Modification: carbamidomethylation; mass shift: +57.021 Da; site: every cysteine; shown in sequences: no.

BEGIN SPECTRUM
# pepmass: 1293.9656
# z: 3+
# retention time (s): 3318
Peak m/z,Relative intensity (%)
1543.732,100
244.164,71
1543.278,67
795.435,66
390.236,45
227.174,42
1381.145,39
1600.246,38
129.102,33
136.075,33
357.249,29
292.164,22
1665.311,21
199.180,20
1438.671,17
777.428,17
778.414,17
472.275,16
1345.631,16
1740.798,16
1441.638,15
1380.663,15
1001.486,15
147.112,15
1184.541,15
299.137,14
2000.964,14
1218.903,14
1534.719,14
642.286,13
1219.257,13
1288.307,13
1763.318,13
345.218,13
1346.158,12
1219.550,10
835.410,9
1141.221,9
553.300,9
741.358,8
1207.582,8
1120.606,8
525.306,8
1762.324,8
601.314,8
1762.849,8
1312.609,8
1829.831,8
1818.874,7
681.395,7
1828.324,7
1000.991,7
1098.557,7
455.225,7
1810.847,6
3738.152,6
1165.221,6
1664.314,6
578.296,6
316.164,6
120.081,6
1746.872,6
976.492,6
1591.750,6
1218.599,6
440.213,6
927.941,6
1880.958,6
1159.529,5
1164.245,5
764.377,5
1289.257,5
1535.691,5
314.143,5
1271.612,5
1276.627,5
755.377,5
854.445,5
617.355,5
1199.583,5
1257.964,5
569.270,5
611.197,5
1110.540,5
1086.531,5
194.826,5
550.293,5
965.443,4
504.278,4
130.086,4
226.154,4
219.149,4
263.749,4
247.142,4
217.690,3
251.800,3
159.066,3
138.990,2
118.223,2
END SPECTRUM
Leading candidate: LLYYKNPLDAFEQGQVFLGNKEQGYEAYEDLPK, very strong, 99%
Bond coverage: 19 of 32 | Species: Homo sapiens | Precursor neutral mass: 3878.875 Da
Fragment matches: 120.081 [imm. F] | 129.102 [y1-H2O+] | 130.086 [y1-NH3+] | 136.075 [imm. Y] | 147.112 [y1+] | 199.180 [a2+] | 219.149 [internal VF-CO] | 226.154 [y2-H2O+] | 227.174 [b2+] | 244.164 [y2+] | 247.142 [internal VF] | 292.164 [internal YK] | 314.143 [internal QGQ] | 357.249 [y3+] | 390.236 [b3+] | 440.213 [internal LYY] | 455.225 [internal YYK] | 472.275 [y4+] | 525.306 [a4+] | 553.300 [b4+] | 569.270 [internal YYKN] | 601.314 [y5+] | 681.395 [b5+] | 764.377 [y6+] | 777.428 [b6-H2O+] | 778.414 [b6-NH3+] | 795.435 [b6+] | 835.410 [y7+] | 1000.991 [y17++] | 1001.486 [y17++ iso1] | 1120.606 [b9+] | 1184.541 [y10+] | 1271.612 [y22++] | 1288.307 [precursor-NH3+++] | 1312.609 [y11+] | 1380.663 [y24++] | 1441.638 [y12+] | 1534.719 [y27-NH3++] | 1591.750 [y28-NH3++] | 1600.246 [y28++] | 1664.314 [y29++] | 1740.798 [y15+] | 1762.324 [b30++] | 1762.849 [b15-H2O+] | 1818.874 [b31++] | 2000.964 [y17+]

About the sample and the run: Biological source: Homo sapiens. The sample was digested using trypsin. Fragment ions were generated by HCD.